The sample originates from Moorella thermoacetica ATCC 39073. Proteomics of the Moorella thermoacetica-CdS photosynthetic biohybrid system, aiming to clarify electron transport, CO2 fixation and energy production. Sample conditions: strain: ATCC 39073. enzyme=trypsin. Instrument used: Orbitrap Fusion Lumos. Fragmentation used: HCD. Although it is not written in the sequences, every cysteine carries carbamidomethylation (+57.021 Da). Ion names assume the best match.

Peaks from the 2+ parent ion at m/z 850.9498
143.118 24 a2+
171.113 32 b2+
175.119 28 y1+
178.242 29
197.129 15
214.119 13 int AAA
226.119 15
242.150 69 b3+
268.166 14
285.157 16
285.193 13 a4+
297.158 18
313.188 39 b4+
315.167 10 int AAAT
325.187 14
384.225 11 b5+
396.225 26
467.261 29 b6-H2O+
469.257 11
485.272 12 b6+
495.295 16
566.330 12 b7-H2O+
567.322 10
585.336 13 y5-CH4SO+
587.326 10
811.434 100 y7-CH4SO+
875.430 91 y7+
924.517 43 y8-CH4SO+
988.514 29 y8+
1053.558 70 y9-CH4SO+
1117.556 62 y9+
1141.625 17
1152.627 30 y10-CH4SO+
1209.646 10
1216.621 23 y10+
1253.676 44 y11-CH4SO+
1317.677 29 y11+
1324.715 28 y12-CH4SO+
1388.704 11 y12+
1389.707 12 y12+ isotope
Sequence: AVAAATVELPEVM[Oxidation]VER (confidence 0.99)
Theoretical neutral mass: 1699.8815 Da; Explained intensity: 80%; Backbone bonds with an ion: 9 of 15; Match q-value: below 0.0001; Measured neutral mass: 1699.885 Da; Order not fixed by the main ion series: A1-V2, P10-E15